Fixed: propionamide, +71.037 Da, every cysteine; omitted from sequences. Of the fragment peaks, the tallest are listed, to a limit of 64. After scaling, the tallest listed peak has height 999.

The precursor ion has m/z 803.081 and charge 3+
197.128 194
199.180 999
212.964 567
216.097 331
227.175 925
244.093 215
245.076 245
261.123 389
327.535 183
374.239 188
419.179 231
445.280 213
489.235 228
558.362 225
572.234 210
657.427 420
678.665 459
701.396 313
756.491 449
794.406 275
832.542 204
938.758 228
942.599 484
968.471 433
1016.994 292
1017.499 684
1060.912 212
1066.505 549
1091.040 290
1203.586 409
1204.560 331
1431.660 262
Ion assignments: {"y3": 374.239, "y4": 445.280, "y5": 558.362, "y6": 657.427, "y7": 756.491, "y9": 942.599, "b2": 245.076, "b5-H2O": 572.234}
Peptide matches:
  EDITMWEVNEAFSVVVLANIK 0.90
Modified residues: none
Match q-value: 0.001
Source protein: Acetyl-CoA acetyltransferase, mitochondrial (ACAT1, Q29RZ0)
Location: 340-360
Stretches of unproven order: E1-D2, I3-F12, S13-V14, N19-K21

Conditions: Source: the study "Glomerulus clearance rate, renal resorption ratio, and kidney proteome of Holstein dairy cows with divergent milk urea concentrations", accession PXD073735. This one is from Bos taurus. Sample details: strain: German Holstein; material: kidney cortex and medulla; medium: total mixed ration, 15% crude protein. The enzyme used for digestion was trypsin. Instrument = Q Exactive HF.